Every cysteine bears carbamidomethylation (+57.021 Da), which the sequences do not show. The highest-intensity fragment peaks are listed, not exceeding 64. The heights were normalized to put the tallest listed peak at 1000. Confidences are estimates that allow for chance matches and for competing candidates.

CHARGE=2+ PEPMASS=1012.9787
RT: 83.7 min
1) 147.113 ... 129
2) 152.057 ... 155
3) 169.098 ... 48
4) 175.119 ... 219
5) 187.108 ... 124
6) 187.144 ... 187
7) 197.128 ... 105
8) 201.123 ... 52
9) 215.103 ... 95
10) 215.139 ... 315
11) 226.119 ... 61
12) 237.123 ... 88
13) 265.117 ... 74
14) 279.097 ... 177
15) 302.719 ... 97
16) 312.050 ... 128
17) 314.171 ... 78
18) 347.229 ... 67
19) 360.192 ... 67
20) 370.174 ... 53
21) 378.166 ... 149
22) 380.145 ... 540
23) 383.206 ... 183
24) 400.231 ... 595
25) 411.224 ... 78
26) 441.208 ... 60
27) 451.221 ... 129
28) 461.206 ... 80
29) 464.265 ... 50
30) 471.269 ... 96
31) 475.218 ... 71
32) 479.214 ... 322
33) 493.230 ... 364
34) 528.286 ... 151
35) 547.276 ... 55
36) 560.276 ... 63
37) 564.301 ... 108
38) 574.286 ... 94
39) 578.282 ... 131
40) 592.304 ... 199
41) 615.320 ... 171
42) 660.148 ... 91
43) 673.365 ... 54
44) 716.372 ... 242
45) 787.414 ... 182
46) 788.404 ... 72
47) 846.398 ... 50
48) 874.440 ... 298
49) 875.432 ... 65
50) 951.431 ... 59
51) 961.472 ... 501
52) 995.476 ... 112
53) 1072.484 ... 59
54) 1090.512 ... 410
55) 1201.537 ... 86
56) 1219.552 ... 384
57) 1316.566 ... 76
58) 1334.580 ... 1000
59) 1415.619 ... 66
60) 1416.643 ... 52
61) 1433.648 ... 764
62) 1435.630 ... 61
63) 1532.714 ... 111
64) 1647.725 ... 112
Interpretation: ITYDVVDEESSATSGAPQR (99%)
PTMs: none; Molecular formula: C84H133N23O35; Precursor mass error: +4.6 ppm; Share of listed intensity explained: 83%; Source protein: RNA-binding protein rnp-4 (rnp-4, Q21832); Location: 32-50; Order not fixed by the main ion series: I1-T2, P17-Q18
Labelled peaks:
1) 147.113 ... 129 ?
2) 152.057 ... 155 ?
3) 169.098 ... 48 internal AP
4) 175.119 ... 219 y1
5) 187.108 ... 124 internal DV-CO
6) 187.144 ... 187 a2
7) 197.128 ... 105 b2-H2O
8) 201.123 ... 52 ?
9) 215.103 ... 95 internal DV
10) 215.139 ... 315 b2
11) 226.119 ... 61 internal PQ
12) 237.123 ... 88 internal TY-CO
13) 265.117 ... 74 internal TY
14) 279.097 ... 177 internal YD
15) 302.719 ... 97 ?
16) 312.050 ... 128 ?
17) 314.171 ... 78 internal DVV
18) 347.229 ... 67 ?
19) 360.192 ... 67 b3-H2O
20) 370.174 ... 53 ?
21) 378.166 ... 149 internal YDV
22) 380.145 ... 540 internal TYD
23) 383.206 ... 183 y3-NH3
24) 400.231 ... 595 y3
25) 411.224 ... 78 ?
26) 441.208 ... 60 ?
27) 451.221 ... 129 ?
28) 461.206 ... 80 ?
29) 464.265 ... 50 ?
30) 471.269 ... 96 y4
31) 475.218 ... 71 b4-H2O
32) 479.214 ... 322 internal TYDV
33) 493.230 ... 364 b4
34) 528.286 ... 151 y5
35) 547.276 ... 55 ?
36) 560.276 ... 63 ?
37) 564.301 ... 108 a5
38) 574.286 ... 94 b5-H2O
39) 578.282 ... 131 ?
40) 592.304 ... 199 b5
41) 615.320 ... 171 y6
42) 660.148 ... 91 ?
43) 673.365 ... 54 b6-H2O
44) 716.372 ... 242 y7
45) 787.414 ... 182 y8
46) 788.404 ... 72 ?
47) 846.398 ... 50 ?
48) 874.440 ... 298 y9
49) 875.432 ... 65 ?
50) 951.431 ... 59 ?
51) 961.472 ... 501 y10
52) 995.476 ... 112 ?
53) 1072.484 ... 59 ?
54) 1090.512 ... 410 y11
55) 1201.537 ... 86 y12-H2O
56) 1219.552 ... 384 y12
57) 1316.566 ... 76 y13-H2O
58) 1334.580 ... 1000 y13
59) 1415.619 ... 66 y14-H2O
60) 1416.643 ... 52 y14-NH3
61) 1433.648 ... 764 y14
62) 1435.630 ... 61 ?
63) 1532.714 ... 111 y15
64) 1647.725 ... 112 y16

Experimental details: The study's record names Caenorhabditis elegans and Homo sapiens. Proteolysis: trypsin. Acquisition details: instrument Q Exactive HF, fragmentation HCD.